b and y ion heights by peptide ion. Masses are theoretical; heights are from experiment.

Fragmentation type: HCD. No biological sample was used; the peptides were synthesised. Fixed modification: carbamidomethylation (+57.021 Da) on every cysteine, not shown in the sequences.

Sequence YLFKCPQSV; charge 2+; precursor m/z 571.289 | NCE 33
865.424 [100] "y7"
430.230 [86] "y4"
277.155 [79] "b2"
205.118 [59] "y2"
590.260 [48] "y5"
718.355 [37] "y6"
712.349 [33] "b5"
118.086 [20] "y1"
978.508 [14] "y8"
937.460 [12] "b7"
424.223 [8] "b3"
333.177 [6] "y3"
809.401 [5] "b6"
1024.492 [4] "b8"
552.318 [4] "b4"

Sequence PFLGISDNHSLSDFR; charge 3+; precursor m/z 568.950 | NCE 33
322.187 [100] "y2"
245.128 [60] "b2"
730.860 [38] "y13^2+"
674.318 [37] "y12^2+"
724.362 [30] "y6"
589.265 [22] "y10^2+"
637.330 [18] "y5"
804.394 [15] "y14^2+"
175.119 [11] "y1"
1177.523 [11] "y10"
358.213 [9] "b3"
861.421 [9] "y7"
488.236 [7] "y8^2+"
415.234 [7] "b4"
524.246 [6] "y4"
1090.491 [5] "y9"
975.464 [5] "y8"
645.807 [4] "y11^2+"
431.214 [4] "y7^2+"
528.318 [4] "b5"

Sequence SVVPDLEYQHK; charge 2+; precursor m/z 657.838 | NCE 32
1029.500 [100] "y8"
187.108 [94] "b2"
515.254 [93] "y8^2+"
817.420 [24] "y6"
932.447 [21] "y7"
575.294 [14] "y4"
564.788 [14] "y9^2+"
704.336 [14] "y5"
284.172 [12] "y2"
286.176 [11] "b3"
1128.568 [8] "y9"
147.113 [6] "y1"
412.230 [5] "y3"
409.214 [4] "y6^2+"
466.727 [3] "y7^2+"

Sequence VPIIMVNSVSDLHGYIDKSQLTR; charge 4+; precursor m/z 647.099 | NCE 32
816.921 [100] "y14^2+"
966.992 [75] "y17^2+"
1016.527 [49] "y18^2+"
197.128 [46] "b2"
659.349 [43] "y11^2+"
909.971 [34] "y16^2+"
866.455 [32] "y15^2+"
715.891 [27] "y12^2+"
310.213 [26] "b3"
604.341 [24] "y5"
1180.632 [23] "y10"
1082.047 [23] "y19^2+"
732.436 [21] "y6"
590.820 [21] "y10^2+"
554.337 [19] "b5"
847.463 [18] "y7"
423.297 [18] "b4"
439.902 [18] "y11^3+"
773.405 [16] "y13^2+"
175.119 [16] "y1"
517.309 [14] "y4"
477.597 [12] "y12^3+"
1317.691 [11] "y11"
813.421 [11] "b15^2+"
1138.589 [10] "y20^2+"
960.547 [10] "y8"
644.997 [8] "y17^3+"
389.251 [8] "y3"
767.448 [8] "b7"
721.700 [8] "y19^3+"
577.972 [7] "y15^3+"
606.983 [7] "y16^3+"
1123.611 [7] "y9"
653.405 [6] "b6"
366.722 [6] "y6^2+"
544.950 [6] "y14^3+"
424.235 [6] "y7^2+"
276.167 [5] "y2"

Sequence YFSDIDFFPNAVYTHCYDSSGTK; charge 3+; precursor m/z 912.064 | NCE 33
850.373 [100] "y15^2+"
311.139 [85] "b2"
1318.537 [55] "y11"
1699.738 [41] "y15"
1054.426 [38] "y9"
1155.474 [36] "y10"
479.246 [36] "y5"
917.367 [36] "y8"
513.198 [30] "b4"
923.907 [28] "y16^2+"
578.240 [25] "y10^2+"
1417.605 [21] "y12"
757.336 [17] "y7"
305.182 [14] "y3"
398.171 [14] "b3"
594.273 [14] "y6"
147.113 [13] "y1"
248.160 [11] "y2"
392.214 [10] "y4"
1602.685 [10] "y14"
801.846 [10] "y14^2+"
1488.642 [10] "y13"
997.441 [10] "y17^2+"
709.306 [8] "y12^2+"
744.825 [8] "y13^2+"
527.717 [6] "y9^2+"
659.772 [6] "y11^2+"
1054.955 [5] "y18^2+"
626.282 [4] "b5"

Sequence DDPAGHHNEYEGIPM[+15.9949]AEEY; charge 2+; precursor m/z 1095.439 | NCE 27
755.292 [100] "y6"
1435.587 [37] "b13"
661.755 [7] "b12^2+"
1322.503 [7] "b12"
980.413 [7] "y17^2+"
1004.903 [7] "b18^2+"
1265.482 [7] "b11"
840.341 [6] "b15^2+"
973.376 [5] "b9"
875.860 [5] "b16^2+"
940.381 [5] "b17^2+"
718.297 [4] "b13^2+"
766.824 [3] "b14^2+"